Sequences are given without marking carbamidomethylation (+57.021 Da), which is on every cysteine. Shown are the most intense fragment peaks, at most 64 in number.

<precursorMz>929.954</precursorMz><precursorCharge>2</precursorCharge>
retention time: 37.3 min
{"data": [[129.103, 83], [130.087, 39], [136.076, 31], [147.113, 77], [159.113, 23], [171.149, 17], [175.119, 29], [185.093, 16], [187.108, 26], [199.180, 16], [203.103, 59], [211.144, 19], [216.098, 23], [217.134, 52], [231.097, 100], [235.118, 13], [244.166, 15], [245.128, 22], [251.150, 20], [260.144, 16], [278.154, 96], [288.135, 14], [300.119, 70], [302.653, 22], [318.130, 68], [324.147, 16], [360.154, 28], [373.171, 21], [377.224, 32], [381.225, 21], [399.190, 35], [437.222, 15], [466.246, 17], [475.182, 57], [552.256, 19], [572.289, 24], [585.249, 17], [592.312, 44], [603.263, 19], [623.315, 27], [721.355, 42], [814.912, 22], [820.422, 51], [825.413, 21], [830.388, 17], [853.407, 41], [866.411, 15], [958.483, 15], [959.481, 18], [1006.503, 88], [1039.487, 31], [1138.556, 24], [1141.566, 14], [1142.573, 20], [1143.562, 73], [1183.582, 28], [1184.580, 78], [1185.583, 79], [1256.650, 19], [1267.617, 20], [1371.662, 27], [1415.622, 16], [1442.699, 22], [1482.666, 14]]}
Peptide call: TESVADLHWVESQVMK (firm, 99%)
Bonds covered: 13 of 15 | Order taken from the database: T1-E2, S12-Q13
Peak annotations:
y1-H2O+: 129.10
y1-NH3+: 130.09
y1+: 147.11
int SV-CO: 159.11
int SV: 187.11
a2+: 203.10
int SQ: 216.10
b2+: 231.10
int LH: 251.15
y2-H2O+: 260.14
y2+: 278.15
b3-H2O+: 300.12
b3+: 318.13
int HW: 324.15
int SVAD: 373.17
y3+: 377.22
b4-H2O+: 399.19
int DLHW: 552.26
y9++: 572.29
b6-H2O+: 585.25
y5+: 592.31
b6+: 603.26
y6+: 721.36
y14++: 814.91
y7+: 820.42
a8+: 825.41
b8+: 853.41
y8+: 1006.50
b9+: 1039.49
b10+: 1138.56
y9+: 1143.56
y10+: 1256.65
y11+: 1371.66
y12+: 1442.70

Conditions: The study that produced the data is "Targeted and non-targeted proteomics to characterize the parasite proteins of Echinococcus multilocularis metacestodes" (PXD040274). Sample origin: Echinococcus multilocularis. Recorded for this sample: material: metacestode vesicle tissue; method: nanoLC C18, Q Exactive, data-dependent label-free. Proteolysis: trypsin. Dissociation method: HCD.